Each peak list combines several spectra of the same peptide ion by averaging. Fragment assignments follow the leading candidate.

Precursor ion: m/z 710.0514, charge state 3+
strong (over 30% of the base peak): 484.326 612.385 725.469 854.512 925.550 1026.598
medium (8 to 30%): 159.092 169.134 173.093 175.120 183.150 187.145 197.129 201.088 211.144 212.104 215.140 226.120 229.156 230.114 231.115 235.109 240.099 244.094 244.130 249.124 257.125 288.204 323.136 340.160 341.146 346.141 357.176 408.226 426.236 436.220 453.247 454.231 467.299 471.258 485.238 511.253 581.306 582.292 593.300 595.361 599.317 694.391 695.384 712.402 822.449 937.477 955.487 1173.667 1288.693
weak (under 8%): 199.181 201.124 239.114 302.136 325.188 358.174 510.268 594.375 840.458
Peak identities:
| m/z | ion |
|---|---|
| 175.12 | y1 +R |
| 288.20 | y2 +L |
| 484.33 | y4 +PV |
| 612.39 | y5 +Q |
| 725.47 | y6 +L |
| 854.51 | y7 +E |
| 925.55 | y8 +A |
| 1026.60 | y9 +T |
| 1173.67 | y10 +F |
| 1288.69 | y11 +D |
| 257.13 | b2 +QQ |
| 358.17 | b3 +T |
| 471.26 | b4 +I |
| 599.32 | b6 +GA |
| 712.40 | b7 +L |
| 840.46 | b8 +Q |
| 955.49 | b9 +D |
| 467.30 | y4-NH3 |
| 595.36 | y5-NH3 |
| 239.11 | b2-H2O |
| 240.10 | b2-NH3 |
| 340.16 | b3-H2O |
| 341.15 | b3-NH3 |
| 453.25 | b4-H2O |
| 454.23 | b4-NH3 |
| 510.27 | b5-H2O |
| 511.25 | b5-NH3 |
| 581.31 | b6-H2O |
| 582.29 | b6-NH3 |
| 694.39 | b7-H2O |
| 822.45 | b8-H2O |
| 937.48 | b9-H2O |
| 169.13 | int PV-CO |
| 173.09 | int TA |
| 187.15 | int TI-CO |
| 197.13 | int PV |
| 201.09 | int AE |
| 212.10 | int QT-H2O |
| 215.14 | int TI |
| 226.12 | int QP |
| 230.11 | int QT |
| 231.12 | int FT-H2O |
| 244.09 | int QD |
| 249.12 | int FT |
| 302.14 | int TAE |
| 325.19 | int QPV |
| 357.18 | int LQD |
| 695.38 | b7-H2O isotope |
ID: QQTIGALQDFTAELQPVLR
Confidence in the match: very high, 99%
Molecular formula: C94H154N26O30 | Share of listed intensity explained: 84% | Bond coverage: 15 of 18 | Order taken from the database: G5-A6, P16-V17

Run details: This sample is of Escherichia coli origin. Note that fragmentation was by HCD.